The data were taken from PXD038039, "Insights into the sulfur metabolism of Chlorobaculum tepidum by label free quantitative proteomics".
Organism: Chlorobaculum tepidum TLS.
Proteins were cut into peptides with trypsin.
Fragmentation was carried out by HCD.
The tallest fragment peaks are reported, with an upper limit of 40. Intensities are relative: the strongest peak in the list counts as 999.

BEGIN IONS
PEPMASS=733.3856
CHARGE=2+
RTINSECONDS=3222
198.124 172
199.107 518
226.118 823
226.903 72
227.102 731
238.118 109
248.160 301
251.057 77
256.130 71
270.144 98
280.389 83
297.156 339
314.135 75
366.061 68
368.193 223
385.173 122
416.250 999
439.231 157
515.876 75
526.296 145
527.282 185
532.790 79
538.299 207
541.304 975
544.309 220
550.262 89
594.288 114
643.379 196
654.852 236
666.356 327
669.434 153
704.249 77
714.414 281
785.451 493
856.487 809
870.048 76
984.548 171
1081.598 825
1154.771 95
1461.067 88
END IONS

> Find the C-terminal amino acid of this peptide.
Lysine (K).

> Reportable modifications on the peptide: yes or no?
No, there is none to report.

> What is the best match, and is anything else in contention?
* ASPEPQAAAVQPATK [99%]

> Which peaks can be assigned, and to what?
y4 at 416.250, y11^2 at 541.304, y11 at 1081.598, int PQ at 226.118, y9 at 856.487, int PE at 227.102, int PE-CO at 199.107, y8 at 785.451, int PQA at 297.156, y2 at 248.160, y7 at 714.414, int PQAA at 368.193, y5 at 544.309, int PQAAAV at 538.299, y6 at 643.379, y5-NH3 at 527.282, int PQ-CO at 198.124, y10 at 984.548, int PQAAA at 439.231, y5-H2O at 526.296, b4 at 385.173, int PEPQAA at 594.288, b3-H2O at 238.118, int PAT at 270.144, y11-NH3^2 at 532.790, int SPE at 314.135, b3 at 256.130

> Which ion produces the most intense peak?
The peak at m/z 416.250 is assigned to y4, which represents the last 4 residues (PATK), charge 1+.